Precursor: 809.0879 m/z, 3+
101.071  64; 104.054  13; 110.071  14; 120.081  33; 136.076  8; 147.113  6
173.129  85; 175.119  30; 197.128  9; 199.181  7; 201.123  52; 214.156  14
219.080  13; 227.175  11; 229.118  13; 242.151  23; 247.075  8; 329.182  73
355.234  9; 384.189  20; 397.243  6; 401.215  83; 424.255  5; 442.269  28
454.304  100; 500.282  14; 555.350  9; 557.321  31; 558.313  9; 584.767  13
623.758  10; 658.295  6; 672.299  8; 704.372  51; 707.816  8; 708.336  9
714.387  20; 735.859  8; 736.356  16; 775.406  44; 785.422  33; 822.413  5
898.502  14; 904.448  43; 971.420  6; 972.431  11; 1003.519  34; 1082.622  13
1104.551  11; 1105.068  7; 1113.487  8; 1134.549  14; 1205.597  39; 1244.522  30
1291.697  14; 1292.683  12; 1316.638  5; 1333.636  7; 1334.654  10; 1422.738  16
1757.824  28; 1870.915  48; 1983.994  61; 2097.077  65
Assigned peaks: 175.119 is y1, 401.215 is y3, 500.282 is y4, 704.372 is y6, 775.406 is y7, 904.448 is y8, 1003.519 is y9, 1134.549 is y10, 1205.597 is y11, 735.859 is y13^2+, 1757.824 is y16, 1870.915 is y17, 1983.994 is y18, 2097.077 is y19, 201.123 is b2, 329.182 is b3, 442.269 is b4, 555.350 is b5, 1291.697 is b12, 1422.738 is b13, 384.189 is y3-NH3, 1316.638 is y12-NH3, 1104.551 is y20-NH3^2+, 424.255 is b4-H2O, 173.129 is a2, 197.128 is internal VP, 199.181 is internal LL-CO, 214.156 is internal LQ-CO, 227.175 is internal LL, 229.118 is internal LD, 242.151 is internal LQ, 355.234 is internal LQL, 101.071 is immonium Q, 104.054 is immonium M, 110.071 is immonium H, 120.081 is immonium F
Sequence: SLQLLLDTAHQAMVEAFGVPER
Match confidence: confident, 99%
Modified residues: none
Elemental formula: C107H173N29O33S
Calculated monoisotopic mass: 2424.2471 Da
Precursor mass error: -2.2 ppm
Bond coverage: 15 of 21
From protein: Probable tautomerase YolI (yolI, O34882)
Location: 16-37
Organism: Bacillus subtilis
Neutral mass: 2424.242 Da
Order not shown by the fragments: S1-L2, D7-A9, H10-Q11, F17-G18, P20-E21

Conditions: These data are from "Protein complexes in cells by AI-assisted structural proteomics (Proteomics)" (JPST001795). organism=Bacillus subtilis subsp. subtilis str. 168. Conditions of this sample: strain: 168. Protease used: trypsin. Instrument of acquisition: Q Exactive.